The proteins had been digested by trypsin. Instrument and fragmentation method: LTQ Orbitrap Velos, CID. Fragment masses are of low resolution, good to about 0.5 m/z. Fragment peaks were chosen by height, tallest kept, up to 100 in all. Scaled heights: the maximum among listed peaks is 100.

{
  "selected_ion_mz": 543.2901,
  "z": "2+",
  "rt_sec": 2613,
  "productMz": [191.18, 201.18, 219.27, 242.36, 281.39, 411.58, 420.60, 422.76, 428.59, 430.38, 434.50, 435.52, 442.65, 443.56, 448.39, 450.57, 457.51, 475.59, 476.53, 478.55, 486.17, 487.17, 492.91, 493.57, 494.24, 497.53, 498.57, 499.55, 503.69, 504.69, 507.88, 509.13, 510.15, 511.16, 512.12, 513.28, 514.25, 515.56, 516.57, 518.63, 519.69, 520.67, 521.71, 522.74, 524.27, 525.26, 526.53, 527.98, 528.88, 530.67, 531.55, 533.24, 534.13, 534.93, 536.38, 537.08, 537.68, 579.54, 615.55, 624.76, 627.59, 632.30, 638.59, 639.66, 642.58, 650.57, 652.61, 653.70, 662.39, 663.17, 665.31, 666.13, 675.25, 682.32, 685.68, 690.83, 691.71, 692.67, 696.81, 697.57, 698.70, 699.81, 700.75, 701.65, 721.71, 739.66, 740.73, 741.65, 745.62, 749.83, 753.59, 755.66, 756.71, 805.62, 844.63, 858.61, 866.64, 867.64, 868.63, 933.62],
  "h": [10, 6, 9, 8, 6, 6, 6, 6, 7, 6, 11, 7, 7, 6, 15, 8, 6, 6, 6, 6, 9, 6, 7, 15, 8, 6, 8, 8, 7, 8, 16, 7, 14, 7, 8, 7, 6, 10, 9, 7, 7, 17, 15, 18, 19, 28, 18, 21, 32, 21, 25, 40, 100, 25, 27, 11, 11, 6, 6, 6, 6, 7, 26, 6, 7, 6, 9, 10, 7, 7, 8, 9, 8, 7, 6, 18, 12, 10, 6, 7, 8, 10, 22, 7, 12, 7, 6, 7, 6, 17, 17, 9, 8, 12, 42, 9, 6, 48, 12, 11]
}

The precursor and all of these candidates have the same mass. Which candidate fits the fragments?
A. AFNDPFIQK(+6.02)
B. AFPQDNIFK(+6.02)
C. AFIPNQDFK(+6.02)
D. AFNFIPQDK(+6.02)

AFNDPFIQK(+6.02), candidate A. Series b and y, matched ions: 11 for A, 6 for B, 5 for C and 8 for D.

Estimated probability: 0.99
Interpreted peaks: {"191.18": "a2", "201.18": "b2-18", "219.27": "b2", "281.39": "y2", "430.38": "b4-18", "434.50": "y7^2", "448.39": "b4", "507.88": "y8^2", "534.13": "prec-18^2", "638.59": "y5", "639.66": "y5 13C", "753.59": "y6", "805.62": "b7", "867.64": "y7", "868.63": "y7 13C", "933.62": "b8"}